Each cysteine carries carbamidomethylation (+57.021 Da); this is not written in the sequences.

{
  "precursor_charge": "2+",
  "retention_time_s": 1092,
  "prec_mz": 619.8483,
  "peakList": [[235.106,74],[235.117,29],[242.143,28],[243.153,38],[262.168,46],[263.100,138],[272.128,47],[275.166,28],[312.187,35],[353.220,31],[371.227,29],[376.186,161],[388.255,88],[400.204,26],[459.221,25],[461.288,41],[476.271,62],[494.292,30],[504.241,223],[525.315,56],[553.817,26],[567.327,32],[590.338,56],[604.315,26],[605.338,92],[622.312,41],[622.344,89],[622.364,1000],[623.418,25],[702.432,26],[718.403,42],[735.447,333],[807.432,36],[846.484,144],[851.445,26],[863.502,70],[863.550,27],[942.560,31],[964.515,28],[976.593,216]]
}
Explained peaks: 235.106 (a2+); 235.117 (PH internal); 263.100 (b2+); 275.166 (y2+); 371.227 (y3-NH3+); 376.186 (b3+); 388.255 (y3+); 461.288 (IPHL internal); 504.241 (b4+); 525.315 (y4+); 553.817 (y9-NH3++); 605.338 (y5-NH3+); 622.364 (y5+); 735.447 (y6+); 846.484 (y7-NH3+); 851.445 (b7+); 863.502 (y7+); 964.515 (b8+); 976.593 (y8+)
Leading candidate: DFIQIPHLQK - near certain, 99%
Monoisotopic mass: 1237.6819 Da; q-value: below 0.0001; Source protein: 25S rRNA (cytosine(2870)-C(5))-methyltransferase (NOP2, P40991); Location: 444-453; Species: Saccharomyces cerevisiae; Precursor neutral mass: 1237.682 Da; Order not shown by the fragments: D1-F2, Q9-K10

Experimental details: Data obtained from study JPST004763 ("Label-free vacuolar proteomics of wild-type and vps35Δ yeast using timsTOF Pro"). Species: Saccharomyces cerevisiae. Experimental condition: strain: BY4741; material: isolated vacuoles; genotype: vps35 deletion; time: stationary phase. Protein cleavage by trypsin. Instrument | timsTOF Pro.